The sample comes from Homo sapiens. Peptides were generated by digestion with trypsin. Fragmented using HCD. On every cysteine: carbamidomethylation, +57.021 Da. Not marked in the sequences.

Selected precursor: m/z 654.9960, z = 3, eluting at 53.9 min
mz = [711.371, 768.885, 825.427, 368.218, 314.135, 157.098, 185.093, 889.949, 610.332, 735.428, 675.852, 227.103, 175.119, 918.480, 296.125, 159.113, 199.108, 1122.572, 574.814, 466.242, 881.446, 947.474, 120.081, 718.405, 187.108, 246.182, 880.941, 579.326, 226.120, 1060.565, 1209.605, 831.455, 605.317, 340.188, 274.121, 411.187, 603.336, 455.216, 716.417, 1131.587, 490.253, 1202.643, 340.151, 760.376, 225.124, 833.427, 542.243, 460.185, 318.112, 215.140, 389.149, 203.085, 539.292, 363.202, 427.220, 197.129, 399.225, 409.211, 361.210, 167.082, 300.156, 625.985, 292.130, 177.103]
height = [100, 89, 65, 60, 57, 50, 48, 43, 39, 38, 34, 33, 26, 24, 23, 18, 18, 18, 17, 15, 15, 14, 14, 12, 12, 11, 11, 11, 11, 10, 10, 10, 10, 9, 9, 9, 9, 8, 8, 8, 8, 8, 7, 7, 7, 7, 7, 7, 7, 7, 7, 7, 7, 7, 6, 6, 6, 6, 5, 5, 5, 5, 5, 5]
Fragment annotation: 157.098 a2, 167.082 b2-H2O, 175.119 y1, 185.093 b2, 199.108 int. PE-CO, 203.085 int. AM, 227.103 int. PE, 274.121 int. AMA, 292.130 int. YQ, 296.125 b3-H2O, 300.156 int. LDA, 314.135 b3, 318.112 int. DAM, 340.188 int. PEL, 368.218 y5++, 389.149 int. DAMA, 399.225 a4, 409.211 b4-H2O, 427.220 b4, 455.216 int. PELD, 466.242 y3, 539.292 y8++, 542.243 b5, 574.814 y9++, 605.317 y4-NH3, 610.332 y10++, 625.985 y16+++, 675.852 y11++, 711.371 y12++, 718.405 y5-NH3, 735.428 y5, 760.376 y13-NH3++, 768.885 y13++, 825.427 y14++, 833.427 y6-NH3, 880.941 y15-H2O++, 881.446 y15-H2O++ iso1, 889.949 y15++, 947.474 y7-NH3, 1060.565 y8-NH3, 1131.587 y9-NH3
Match: SPELDAMAALNDIRYQR [almost certain, 99%]
Modified residues: none
Formula: C83H135N25O28S
Monoisotopic mass: 1961.9629 Da
Error: +1.7 ppm
Explained intensity: 80%
Backbone bonds with an ion: 12 of 16
Species: Homo sapiens
Probable co-eluting peptide: VSGFSDLIEDVK (2+), giving 187.108 b2, 246.182 y2, 361.210 y3, 490.253 y4, 603.336 y5, 716.417 y6, 918.480 y8, 1122.572 y10, 1209.605 y11